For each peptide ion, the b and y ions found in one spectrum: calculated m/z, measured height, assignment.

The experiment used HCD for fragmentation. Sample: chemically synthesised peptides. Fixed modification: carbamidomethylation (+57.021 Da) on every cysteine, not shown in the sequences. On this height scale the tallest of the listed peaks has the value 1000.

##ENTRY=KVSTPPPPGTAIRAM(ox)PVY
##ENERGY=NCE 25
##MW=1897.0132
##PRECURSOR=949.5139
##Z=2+
"Ion m/z","Intensity","ion"
"228.171","23","b2"
"315.203","18","b3"
"378.202","23","y3"
"416.250","171","b4"
"513.303","35","b5"
"610.356","14","b6"
"644.840","108","y12++"
"693.366","83","y13++"
"707.409","11","b7"
"741.892","1000","y14++"
"760.916","57","b15++"
"792.416","38","y15++"
"858.977","66","b17++"
"1191.619","25","y11"
"1288.672","38","y12"
"1385.725","73","y13"
"1482.777","83","y14"
//

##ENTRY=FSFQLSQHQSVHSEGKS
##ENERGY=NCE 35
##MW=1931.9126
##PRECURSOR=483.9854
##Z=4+
"Ion m/z","Intensity","ion"
"234.145","318","y2"
"235.108","1000","b2"
"291.166","461","y3"
"322.654","349","y6++"
"507.241","750","y5"
"548.258","524","b14+++"
"548.263","524","y10++"
"595.783","260","b10++"
"644.300","662","y6"
"645.317","343","b11++"
"655.808","470","y12++"
"712.350","824","y13++"
"743.368","326","y7"
"776.379","375","y14++"
"830.400","526","y8"
"850.395","291","b15++"
"958.459","310","y9"
"1095.518","331","y10"
//

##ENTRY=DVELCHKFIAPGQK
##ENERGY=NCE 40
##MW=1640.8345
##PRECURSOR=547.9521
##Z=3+
"Ion m/z","Intensity","ion"
"147.113","301","y1"
"215.103","322","b2"
"275.171","91","y2"
"332.193","202","y3"
"344.145","108","b3"
"429.246","1000","y4"
"444.769","7","y8++"
"457.229","19","b4"
"500.283","314","y5"
"513.298","78","y9++"
"593.313","82","y10++"
"613.367","94","y6"
"649.856","50","y11++"
"714.377","69","y12++"
"760.435","159","y7"
"882.414","21","b7"
"888.530","89","y8"
"1025.589","40","y9"
//

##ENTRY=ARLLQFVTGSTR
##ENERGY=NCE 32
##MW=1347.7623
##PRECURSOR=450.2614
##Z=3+
"Ion m/z","Intensity","ion"
"175.119","69","y1"
"227.660","3","b4++"
"228.146","18","b2"
"261.138","25","y5++"
"276.167","18","y2"
"291.690","52","b5++"
"341.230","41","b3"
"363.199","61","y3"
"365.224","14","b6++"
"420.220","292","y4"
"454.314","157","b4"
"465.282","13","b8++"
"521.268","1000","y5"
"582.372","463","b5"
"620.336","146","y6"
"729.441","414","b6"
"767.405","74","y7"
"828.509","41","b7"
"895.463","3","y8"
//

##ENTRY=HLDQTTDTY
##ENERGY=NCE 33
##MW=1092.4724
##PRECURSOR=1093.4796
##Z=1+
"Ion m/z","Intensity","ion"
"182.081","18","y1"
"251.150","1000","b2"
"283.129","61","y2"
"366.177","603","b3"
"494.236","540","b4"
"499.203","42","y4"
"595.283","276","b5"
"600.251","34","y5"
"696.331","120","b6"
"728.310","27","y6"
"811.358","599","b7"
"912.406","237","b8"
//

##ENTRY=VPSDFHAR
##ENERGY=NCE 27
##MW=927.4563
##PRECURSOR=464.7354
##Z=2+
"Ion m/z","Intensity","ion"
"175.119","15","y1"
"197.128","45","b2"
"246.156","13","y2"
"265.645","6","y4++"
"284.160","6","b3"
"323.159","5","y5++"
"366.675","38","y6++"
"383.215","24","y3"
"399.187","7","b4"
"415.201","1000","y7++"
"530.283","46","y4"
"546.256","2","b5"
"645.310","61","y5"
"683.315","2","b6"
"732.342","231","y6"
"754.352","1","b7"
"829.395","123","y7"
//

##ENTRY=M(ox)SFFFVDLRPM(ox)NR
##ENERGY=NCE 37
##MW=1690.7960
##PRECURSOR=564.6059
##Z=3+
"Ion m/z","Intensity","ion"
"175.119","158","y1"
"235.075","354","b2"
"289.162","36","y2"
"382.143","165","b3"
"401.721","1000","y6++"
"459.235","94","y7++"
"508.769","192","y8++"
"533.250","155","y4"
"582.303","482","y9++"
"655.837","426","y10++"
"689.351","24","y5"
"729.372","159","y11++"
"772.888","95","y12++"
//